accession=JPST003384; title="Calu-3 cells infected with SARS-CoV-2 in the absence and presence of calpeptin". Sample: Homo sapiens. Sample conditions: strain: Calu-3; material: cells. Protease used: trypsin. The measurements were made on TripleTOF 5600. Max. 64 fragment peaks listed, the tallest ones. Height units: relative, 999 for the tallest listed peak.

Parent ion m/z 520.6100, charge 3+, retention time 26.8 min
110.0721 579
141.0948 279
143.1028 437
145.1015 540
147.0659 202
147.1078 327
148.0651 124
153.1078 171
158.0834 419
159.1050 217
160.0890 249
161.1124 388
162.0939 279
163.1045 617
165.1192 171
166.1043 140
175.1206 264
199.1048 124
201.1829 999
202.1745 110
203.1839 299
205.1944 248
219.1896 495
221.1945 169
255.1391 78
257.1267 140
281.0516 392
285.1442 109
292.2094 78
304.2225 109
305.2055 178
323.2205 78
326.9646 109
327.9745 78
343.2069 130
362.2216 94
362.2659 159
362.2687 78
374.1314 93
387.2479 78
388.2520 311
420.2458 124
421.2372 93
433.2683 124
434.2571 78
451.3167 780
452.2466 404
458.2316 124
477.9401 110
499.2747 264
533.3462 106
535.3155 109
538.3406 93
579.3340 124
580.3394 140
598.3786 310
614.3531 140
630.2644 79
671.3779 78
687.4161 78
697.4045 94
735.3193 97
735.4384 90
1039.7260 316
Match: (+304.21)-M(+15.99)PEM(+15.99)HFK(+304.21)
Posterior probability: 0.95
Modified residues: an iTRAQ 8-plex tag on the N-terminus, oxidation on M1, oxidation on M4 and an iTRAQ 8-plex tag on K7
Elemental formula: C55[13C]14H110N16[15N]2O18S2
Calculated mass: 1558.8097 Da
Matched intensity: 17%
Bond coverage: 4 of 6
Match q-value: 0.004
Protein's organism: Homo sapiens
What each peak is: 451.32 y1+ | 110.07 immonium H | 452.25 b1+ | 598.38 y2+ | 499.27 prec-CH4SO+++ | 735.44 y3+